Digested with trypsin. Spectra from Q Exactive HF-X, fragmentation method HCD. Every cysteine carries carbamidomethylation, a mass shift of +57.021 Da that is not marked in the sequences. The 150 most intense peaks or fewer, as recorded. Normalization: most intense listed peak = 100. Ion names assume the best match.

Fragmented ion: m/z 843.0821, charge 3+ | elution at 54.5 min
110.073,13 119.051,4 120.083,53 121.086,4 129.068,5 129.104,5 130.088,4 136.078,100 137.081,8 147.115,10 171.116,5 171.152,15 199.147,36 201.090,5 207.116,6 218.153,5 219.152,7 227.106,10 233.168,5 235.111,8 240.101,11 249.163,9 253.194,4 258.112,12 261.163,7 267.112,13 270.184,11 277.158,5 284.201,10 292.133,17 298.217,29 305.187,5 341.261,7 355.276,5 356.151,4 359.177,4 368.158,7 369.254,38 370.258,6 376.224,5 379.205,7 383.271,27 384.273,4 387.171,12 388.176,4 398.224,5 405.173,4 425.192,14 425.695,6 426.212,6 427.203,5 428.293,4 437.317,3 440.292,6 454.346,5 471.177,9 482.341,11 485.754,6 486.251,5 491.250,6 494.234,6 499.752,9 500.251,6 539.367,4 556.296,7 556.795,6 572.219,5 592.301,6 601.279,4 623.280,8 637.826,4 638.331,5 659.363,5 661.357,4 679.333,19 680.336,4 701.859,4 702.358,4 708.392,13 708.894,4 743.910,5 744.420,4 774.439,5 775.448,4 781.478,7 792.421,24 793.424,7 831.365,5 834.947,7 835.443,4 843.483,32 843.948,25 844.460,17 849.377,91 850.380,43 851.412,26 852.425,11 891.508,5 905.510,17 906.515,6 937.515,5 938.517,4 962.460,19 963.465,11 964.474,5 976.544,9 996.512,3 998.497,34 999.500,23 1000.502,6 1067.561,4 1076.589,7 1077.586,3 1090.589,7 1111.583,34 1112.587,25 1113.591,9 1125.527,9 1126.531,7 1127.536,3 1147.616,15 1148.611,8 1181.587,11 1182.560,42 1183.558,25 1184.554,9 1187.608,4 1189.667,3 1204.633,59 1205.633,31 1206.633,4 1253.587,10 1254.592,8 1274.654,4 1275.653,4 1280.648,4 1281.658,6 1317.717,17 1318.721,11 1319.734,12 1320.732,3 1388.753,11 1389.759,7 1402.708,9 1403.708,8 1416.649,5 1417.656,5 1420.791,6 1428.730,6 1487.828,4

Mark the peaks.
147.115	y1+
379.205	y3+
494.234	y4+
623.280	y5+
849.377	y7+
425.192	y7++
962.460	y8+
1125.527	y9+
1182.560	y10+
1253.587	y11+
1416.649	y12+
261.163	b2+
398.224	b3+
426.212	b8++
998.497	b9+
499.752	b9++
1111.583	b10+
556.296	b10++
1274.654	b11+
637.826	b11++
1402.708	b13+
701.859	b13++
129.104	y1-H2O+
130.088	y1-NH3+
831.365	y7-H2O+
1181.587	y21-H2O++
592.301	b5-NH3+
233.168	a2+
292.133	internal YAG
356.151	internal PEE
471.177	internal PEED
601.279	internal PNGNAF
110.073	Imm-H
120.083	Imm-F
136.078	Imm-Y
121.086	Imm-F M+1
137.081	Imm-Y M+1
425.695	y7++ M+1
500.251	b9++ M+1
556.795	b10++ M+1
638.331	b11++ M+1
702.358	b13++ M+1
850.380	y7+ M+1
963.465	y8+ M+1
964.474	y8+ M+2
999.500	b9+ M+1
1000.502	b9+ M+2
1112.587	b10+ M+1
1113.591	b10+ M+2
1126.531	y9+ M+1
1127.536	y9+ M+2
1183.558	y10+ M+1
1184.554	y10+ M+2
1254.592	y11+ M+1
1275.653	b11+ M+1
1403.708	b13+ M+1
1417.656	y12+ M+1

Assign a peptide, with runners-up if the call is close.
  FLHPNGNAFIYAGYLPEEDTMK (prob. 99%)
Likely co-fragmented peptide: VVVALGGNAILSTDASAK (2+, m/z 843.49): b2+ 199.147, y2+ 218.153, b3+ 298.217, y3+ 305.187, b4+ 369.254, y4+ 376.224, b5+ 482.341, y5+ 491.250, y7+ 679.333, y8+ 792.421, y9+ 905.510, y10+ 976.544, y11+ 1090.589, y12+ 1147.616, y13+ 1204.633, y14+ 1317.717, y15+ 1388.753, y16+ 1487.828